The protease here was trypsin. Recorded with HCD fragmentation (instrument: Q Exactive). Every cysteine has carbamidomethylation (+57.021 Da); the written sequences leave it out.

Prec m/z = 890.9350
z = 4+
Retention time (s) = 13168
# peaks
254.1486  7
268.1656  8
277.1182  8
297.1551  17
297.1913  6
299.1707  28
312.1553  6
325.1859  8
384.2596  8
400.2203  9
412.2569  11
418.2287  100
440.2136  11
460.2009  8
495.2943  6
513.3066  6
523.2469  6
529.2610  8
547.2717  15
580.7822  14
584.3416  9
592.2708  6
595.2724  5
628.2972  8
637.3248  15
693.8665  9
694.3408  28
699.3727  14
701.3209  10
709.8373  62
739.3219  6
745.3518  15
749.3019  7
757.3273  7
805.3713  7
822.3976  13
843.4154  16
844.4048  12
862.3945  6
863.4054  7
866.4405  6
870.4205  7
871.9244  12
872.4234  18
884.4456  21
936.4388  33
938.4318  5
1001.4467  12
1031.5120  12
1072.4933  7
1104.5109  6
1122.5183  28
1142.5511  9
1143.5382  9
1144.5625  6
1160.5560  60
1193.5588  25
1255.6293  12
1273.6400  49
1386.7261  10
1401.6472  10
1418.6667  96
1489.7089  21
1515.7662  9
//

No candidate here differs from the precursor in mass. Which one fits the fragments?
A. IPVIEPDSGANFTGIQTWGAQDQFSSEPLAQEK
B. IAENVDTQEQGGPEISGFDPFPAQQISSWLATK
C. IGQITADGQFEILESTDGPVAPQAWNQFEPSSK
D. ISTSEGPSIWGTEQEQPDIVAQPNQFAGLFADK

Choice C (IGQITADGQFEILESTDGPVAPQAWNQFEPSSK). Ion matches (b and y): 0 for A, 0 for B, 24 for C and 1 for D.

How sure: high, 99%
Peak assignments:
internal-GPV	254.1486
internal-PVA	268.1656
internal-FE	277.1182
internal-APQ	297.1551
b3	299.1707
internal-GPVA	325.1859
a4	384.2596
y4-H2O	400.2203
b4	412.2569
y4	418.2287
b5-H2O	495.2943
b5	513.3066
y5-H2O	529.2610
y5	547.2717
b6	584.3416
y6	694.3408
b7	699.3727
y12-NH3^2+	701.3209
y12^2+	709.8373
y13^2+	745.3518
y7-NH3	805.3713
y7	822.3976
y15^2+	843.4154
y16-NH3^2+	863.4054
b9-H2O	866.4405
y16^2+	871.9244
y16^2+ isotope	872.4234
b9	884.4456
y8	936.4388
b10	1031.5120
y9-H2O	1104.5109
y9	1122.5183
b11-H2O	1142.5511
b11-NH3	1143.5382
b11	1160.5560
y10	1193.5588
b12-H2O	1255.6293
b12	1273.6400
b13	1386.7261
y12-NH3	1401.6472
y12	1418.6667
y13	1489.7089
b14	1515.7662